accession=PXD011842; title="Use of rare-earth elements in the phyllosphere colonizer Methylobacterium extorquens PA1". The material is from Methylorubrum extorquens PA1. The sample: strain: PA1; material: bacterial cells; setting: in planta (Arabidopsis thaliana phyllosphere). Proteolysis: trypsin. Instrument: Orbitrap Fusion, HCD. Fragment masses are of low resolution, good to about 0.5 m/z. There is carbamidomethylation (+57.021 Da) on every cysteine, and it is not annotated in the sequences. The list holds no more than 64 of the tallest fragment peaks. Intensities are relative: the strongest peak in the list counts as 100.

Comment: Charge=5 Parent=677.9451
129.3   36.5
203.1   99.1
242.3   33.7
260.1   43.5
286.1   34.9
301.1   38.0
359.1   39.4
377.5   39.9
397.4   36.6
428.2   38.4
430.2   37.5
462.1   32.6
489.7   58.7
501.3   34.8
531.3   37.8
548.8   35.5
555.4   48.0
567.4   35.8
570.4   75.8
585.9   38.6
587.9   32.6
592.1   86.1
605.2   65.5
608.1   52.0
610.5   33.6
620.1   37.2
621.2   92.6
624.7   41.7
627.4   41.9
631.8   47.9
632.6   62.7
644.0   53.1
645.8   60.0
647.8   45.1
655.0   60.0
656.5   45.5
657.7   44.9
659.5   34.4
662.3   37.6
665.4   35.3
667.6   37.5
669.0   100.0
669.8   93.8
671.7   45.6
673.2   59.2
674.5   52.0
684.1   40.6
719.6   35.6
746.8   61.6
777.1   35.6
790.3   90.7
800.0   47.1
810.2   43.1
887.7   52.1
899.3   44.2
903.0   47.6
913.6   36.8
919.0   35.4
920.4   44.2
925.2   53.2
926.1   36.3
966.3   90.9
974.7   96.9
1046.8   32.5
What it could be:
  MVDASQIREHATVVGSDGGHVGTVDHVGKGEIK	strong
Modified residues: none; Chemical formula: C142H233N45O49S; Calculated monoisotopic mass: 3384.6845 Da; Mass error: +1.4 ppm; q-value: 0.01; Measured neutral mass: 3384.689 Da; Residues whose order the peaks leave open: M1-V13, G15-E31, I32-K33
Peak annotations: a2 = 203.1 | y2 = 260.1 | parent-18^5 = 674.5 | y19^2 = 925.2 | y20^2 = 974.7